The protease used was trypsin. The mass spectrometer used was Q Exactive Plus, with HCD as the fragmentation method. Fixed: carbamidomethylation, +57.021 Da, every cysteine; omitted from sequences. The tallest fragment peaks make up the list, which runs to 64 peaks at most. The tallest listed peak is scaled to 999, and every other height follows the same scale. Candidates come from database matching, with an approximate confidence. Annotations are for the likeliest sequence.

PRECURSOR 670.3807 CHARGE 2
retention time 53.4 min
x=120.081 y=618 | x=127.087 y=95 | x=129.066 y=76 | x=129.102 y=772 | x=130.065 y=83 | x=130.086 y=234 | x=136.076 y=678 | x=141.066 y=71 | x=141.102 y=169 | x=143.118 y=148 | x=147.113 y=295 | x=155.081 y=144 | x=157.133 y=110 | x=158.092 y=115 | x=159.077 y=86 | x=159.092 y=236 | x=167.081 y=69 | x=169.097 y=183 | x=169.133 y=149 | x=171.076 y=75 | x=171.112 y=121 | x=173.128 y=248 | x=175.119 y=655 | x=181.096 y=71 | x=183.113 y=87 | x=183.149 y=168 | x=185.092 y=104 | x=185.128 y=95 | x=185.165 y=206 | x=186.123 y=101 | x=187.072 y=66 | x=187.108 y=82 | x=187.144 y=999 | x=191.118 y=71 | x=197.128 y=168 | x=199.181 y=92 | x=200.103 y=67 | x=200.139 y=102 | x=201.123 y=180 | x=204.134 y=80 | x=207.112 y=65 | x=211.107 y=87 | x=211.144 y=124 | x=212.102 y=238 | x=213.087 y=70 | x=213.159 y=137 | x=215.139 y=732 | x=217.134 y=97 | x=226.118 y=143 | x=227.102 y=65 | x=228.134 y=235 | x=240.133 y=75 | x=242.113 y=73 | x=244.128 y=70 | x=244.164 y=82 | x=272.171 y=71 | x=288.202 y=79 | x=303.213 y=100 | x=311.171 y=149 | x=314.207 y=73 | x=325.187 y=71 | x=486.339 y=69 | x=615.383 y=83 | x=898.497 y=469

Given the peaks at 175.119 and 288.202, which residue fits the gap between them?
The spacing of 113.083 matches leucine or isoleucine (L/I), whose residue mass is 113.084.

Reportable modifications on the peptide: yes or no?
No.

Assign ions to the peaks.
175.119 is y_1+; 288.202 is y_2+; 486.339 is y_4+; 615.383 is y_5+; 898.497 is y_8+; 215.139 is b_2+; 314.207 is b_3+; 158.092 is y_1-NH3+; 197.128 is b_2-H2O+; 187.144 is a_2+; 325.187 is int. VQP

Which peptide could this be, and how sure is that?
TLVQPGEEVVLR
Probability correct: 99%